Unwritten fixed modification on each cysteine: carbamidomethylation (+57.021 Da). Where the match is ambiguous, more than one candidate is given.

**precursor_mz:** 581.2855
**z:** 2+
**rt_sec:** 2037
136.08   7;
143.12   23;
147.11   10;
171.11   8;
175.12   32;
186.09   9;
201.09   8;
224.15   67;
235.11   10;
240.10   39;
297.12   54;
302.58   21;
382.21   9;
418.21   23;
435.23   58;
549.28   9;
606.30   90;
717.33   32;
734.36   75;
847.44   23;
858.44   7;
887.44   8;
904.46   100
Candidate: EQGLQGNPYR
Confidence: 99%
Mass error: -0.8 ppm
Intensity explained: 82%
Organism: Cajanus cajan
Measured neutral mass: 1160.556 Da
Annotation: imm(Y) = 136.08, internal GL-CO = 143.12, internal GL = 171.11, y1 = 175.12, internal QG = 186.09, b2-H2O = 240.10, b3-H2O = 297.12, y3-NH3 = 418.21, y3 = 435.23, y4 = 549.28, y5 = 606.30, y6-NH3 = 717.33, y6 = 734.36, y7 = 847.44, y8-NH3 = 887.44, y8 = 904.46

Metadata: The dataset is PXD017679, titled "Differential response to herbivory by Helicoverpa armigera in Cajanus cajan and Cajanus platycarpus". Sample source (organism): Cajanus cajan. Sample conditions: material: leaf. Enzyme used for proteolysis: trypsin. These spectra were measured on Q Exactive HF.